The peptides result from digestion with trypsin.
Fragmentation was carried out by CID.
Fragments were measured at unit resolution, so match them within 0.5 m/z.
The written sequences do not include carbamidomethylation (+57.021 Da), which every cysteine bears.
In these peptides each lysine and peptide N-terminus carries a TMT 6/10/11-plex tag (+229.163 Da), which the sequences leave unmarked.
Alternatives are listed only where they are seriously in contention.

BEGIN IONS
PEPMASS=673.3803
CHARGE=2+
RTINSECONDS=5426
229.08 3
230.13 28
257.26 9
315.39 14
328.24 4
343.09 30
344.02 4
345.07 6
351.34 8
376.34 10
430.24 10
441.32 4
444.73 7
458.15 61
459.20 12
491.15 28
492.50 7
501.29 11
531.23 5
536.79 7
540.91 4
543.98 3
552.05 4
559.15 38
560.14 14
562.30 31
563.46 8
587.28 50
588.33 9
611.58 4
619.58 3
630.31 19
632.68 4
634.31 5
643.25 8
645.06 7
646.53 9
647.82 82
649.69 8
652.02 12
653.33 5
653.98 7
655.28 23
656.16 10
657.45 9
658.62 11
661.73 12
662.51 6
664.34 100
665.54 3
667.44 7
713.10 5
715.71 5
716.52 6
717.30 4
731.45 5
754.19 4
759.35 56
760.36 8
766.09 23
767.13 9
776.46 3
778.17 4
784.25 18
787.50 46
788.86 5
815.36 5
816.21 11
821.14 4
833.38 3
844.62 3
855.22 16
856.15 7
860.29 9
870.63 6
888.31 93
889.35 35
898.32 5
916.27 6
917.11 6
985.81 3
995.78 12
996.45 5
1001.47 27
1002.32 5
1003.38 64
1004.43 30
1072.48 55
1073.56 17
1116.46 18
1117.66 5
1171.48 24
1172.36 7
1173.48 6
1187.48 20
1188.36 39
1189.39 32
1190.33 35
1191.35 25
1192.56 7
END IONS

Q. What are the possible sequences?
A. LSEAEELAVR
Est. probability: 0.99

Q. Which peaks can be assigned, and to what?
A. b1 (343.09); y3 (345.07); b2 (430.24); y4 (458.15); y4 iso1 (459.20); a3 (531.23); b3 (559.15); b3 iso1 (560.14); y5 (587.28); y5 iso1 (588.33); b4 (630.31); precursor-H2O²⁺ (664.34); b5 (759.35); b5 iso1 (760.36); y7 (787.50); a6 (860.29); b6 (888.31); b6 iso1 (889.35); y8-H2O (898.32); y8 (916.27); b7 (1001.47); b7 iso1 (1002.32); y9 (1003.38); y9 iso1 (1004.43); b8 (1072.48); b8 iso1 (1073.56); b9 (1171.48); b9 iso1 (1172.36)

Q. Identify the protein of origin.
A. Peroxisome assembly protein 26 (Pex26, Q8BGI5, Mus musculus), residues 170 to 179.